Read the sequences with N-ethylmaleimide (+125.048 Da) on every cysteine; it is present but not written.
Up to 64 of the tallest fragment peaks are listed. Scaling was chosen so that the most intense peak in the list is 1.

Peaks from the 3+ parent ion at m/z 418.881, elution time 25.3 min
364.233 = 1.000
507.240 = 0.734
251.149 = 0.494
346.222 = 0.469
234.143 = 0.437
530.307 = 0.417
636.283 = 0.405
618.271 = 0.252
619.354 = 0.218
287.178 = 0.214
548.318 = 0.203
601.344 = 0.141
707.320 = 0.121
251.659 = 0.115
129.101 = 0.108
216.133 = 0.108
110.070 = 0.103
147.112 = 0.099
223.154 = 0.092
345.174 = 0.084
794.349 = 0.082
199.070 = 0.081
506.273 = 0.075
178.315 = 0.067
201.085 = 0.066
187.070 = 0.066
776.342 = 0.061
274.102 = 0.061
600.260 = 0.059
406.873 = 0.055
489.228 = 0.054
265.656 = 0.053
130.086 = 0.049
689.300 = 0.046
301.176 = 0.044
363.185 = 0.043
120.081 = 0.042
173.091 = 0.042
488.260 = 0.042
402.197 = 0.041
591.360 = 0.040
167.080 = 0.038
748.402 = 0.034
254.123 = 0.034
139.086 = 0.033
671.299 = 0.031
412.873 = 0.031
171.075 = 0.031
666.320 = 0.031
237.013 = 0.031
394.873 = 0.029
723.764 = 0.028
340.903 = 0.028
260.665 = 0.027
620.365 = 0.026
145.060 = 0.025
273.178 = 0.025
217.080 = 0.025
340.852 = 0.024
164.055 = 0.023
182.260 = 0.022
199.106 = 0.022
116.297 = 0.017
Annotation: 147.112 y1; 234.143 y2; 363.185 y3; 507.240 y5; 254.123 y5^2+; 636.283 y6; 707.320 y7; 794.349 y8; 251.149 b2; 364.233 b3; 548.318 b5; 619.354 b6; 748.402 b7; 129.101 y1-18; 130.086 y1-17; 216.133 y2-18; 345.174 y3-18; 173.091 y3-18^2+; 402.197 y4-18; 489.228 y5-18; 618.271 y6-18; 689.300 y7-18; 776.342 y8-18; 346.222 b3-18; 530.307 b5-18; 265.656 b5-18^2+; 601.344 b6-18; 301.176 b6-18^2+; 223.154 a2; 591.360 a6; 412.873 precursor-18^3+; 145.060 internal-SG; 187.070 internal-GE; 199.070 internal-ES-18; 201.085 internal-AE; 217.080 internal-ES; 274.102 internal-ESG; 110.070 H immonium
Suggested sequence: HLIPSAESGESK
How sure: 99%
Chemical formula: C53H87N15O20
Cleavages seen: 9 of 11
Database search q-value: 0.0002
Precursor neutral mass: 1253.621 Da
Order not shown by the fragments: H1-L2, S8-G9

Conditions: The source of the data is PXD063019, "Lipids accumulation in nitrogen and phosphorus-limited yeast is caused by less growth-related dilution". The study covers Yarrowia lipolytica and Rhodotorula toruloides. The sample: strain: IFO0880; material: cells; method: label-free data-dependent acquisition, Orbitrap Fusion Lumos. Digestion enzyme: trypsin. Fragmentation | HCD.